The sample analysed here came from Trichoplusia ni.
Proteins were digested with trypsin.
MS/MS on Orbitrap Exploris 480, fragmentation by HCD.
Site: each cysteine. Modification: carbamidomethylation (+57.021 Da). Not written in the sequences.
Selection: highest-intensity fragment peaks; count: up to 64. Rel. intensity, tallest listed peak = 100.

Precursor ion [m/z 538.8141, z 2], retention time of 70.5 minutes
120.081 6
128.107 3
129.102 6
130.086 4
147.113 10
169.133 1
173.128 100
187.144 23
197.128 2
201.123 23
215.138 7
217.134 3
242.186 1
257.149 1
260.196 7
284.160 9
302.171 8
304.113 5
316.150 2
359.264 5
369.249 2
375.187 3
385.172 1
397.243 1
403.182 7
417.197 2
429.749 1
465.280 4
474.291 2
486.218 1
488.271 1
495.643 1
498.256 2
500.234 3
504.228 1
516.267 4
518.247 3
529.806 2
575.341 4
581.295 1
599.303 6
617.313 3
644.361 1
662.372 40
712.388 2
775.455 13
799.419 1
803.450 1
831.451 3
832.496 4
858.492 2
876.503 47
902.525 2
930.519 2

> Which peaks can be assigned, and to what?
ion	m/z
y1+	147.113
y2+	260.196
y3+	359.264
y4+	474.291
y5+	575.341
y6+	662.372
y7+	775.455
y8+	876.503
b2+	201.123
b3+	302.171
b9+	930.519
y1-H2O+	129.102
y1-NH3+	130.086
y2-H2O+	242.186
y6-H2O+	644.361
y8-H2O+	858.492
y8-H2O++	429.749
b3-H2O+	284.160
b4-H2O+	397.243
b8-H2O+	799.419
a2+	173.128
prec-H2O++	529.806
internal IT-CO	187.144
internal IT-H2O	197.128
internal IT	215.138
internal STD	304.113
internal TDV	316.150
internal STDV	403.182
internal ISTD	417.197

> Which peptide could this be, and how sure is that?
SITISTDVLK [0.99]

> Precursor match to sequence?
The error is +1.1 ppm relative to the theoretical m/z of 538.8135.